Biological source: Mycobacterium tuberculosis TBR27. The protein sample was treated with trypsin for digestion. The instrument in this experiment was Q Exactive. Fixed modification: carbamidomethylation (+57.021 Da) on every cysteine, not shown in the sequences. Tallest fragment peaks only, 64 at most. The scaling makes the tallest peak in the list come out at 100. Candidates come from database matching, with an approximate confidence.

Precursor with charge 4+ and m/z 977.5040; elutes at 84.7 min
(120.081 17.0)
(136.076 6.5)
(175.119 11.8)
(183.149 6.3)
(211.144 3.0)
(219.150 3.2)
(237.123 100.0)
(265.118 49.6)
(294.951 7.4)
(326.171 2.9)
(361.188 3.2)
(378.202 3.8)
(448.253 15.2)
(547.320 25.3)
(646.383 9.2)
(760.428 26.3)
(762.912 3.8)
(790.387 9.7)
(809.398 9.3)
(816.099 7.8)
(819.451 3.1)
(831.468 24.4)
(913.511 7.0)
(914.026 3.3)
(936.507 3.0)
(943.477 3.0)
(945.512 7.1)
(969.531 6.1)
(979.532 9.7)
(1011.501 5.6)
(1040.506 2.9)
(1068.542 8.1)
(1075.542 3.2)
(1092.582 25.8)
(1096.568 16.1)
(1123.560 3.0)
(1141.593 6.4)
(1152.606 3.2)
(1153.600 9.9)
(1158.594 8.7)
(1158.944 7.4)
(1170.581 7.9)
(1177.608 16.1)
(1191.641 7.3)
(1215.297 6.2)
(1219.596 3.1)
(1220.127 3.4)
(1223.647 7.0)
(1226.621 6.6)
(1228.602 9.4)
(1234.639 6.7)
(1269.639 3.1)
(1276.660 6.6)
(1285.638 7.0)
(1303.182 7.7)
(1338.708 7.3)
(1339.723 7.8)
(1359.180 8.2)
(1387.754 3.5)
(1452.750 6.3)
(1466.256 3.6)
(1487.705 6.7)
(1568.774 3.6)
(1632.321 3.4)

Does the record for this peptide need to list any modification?
Negative.

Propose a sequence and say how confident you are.
TYLGPIETEEGLHYLRPETAQGIFVNFANVVTTAR
Confidence in the match: almost certain

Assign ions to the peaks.
a2 at 237.123, b2 at 265.118, y7 at 760.428, y10 at 1092.582, y5 at 547.320, y8 at 831.468, imm(F) at 120.081, y4 at 448.253, y1 at 175.119, b22 2+ at 1228.602, y6 at 646.383, y12 13C at 1339.723, y12 at 1338.708, y11 at 1191.641, b12-H2O at 1285.638, b23-NH3 2+ at 1276.660, imm(Y) at 136.076, internal PI-CO at 183.149, y18 2+ at 969.531, y27 3+ at 1011.501, b3 at 378.202, y25 2+ at 1387.754, internal FVN at 361.188, y10-NH3 at 1075.542, y21 2+ at 1152.606, b22-H2O 2+ at 1219.596, internal PI at 211.144

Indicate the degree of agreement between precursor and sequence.
The error is -2.1 ppm, given a calculated m/z of 977.5061.

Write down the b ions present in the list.
b2, b3 and b22.

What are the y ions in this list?
y1, y4, y5, y6, y7, y8, y10, y11, y12, y18, y21, y25 and y27.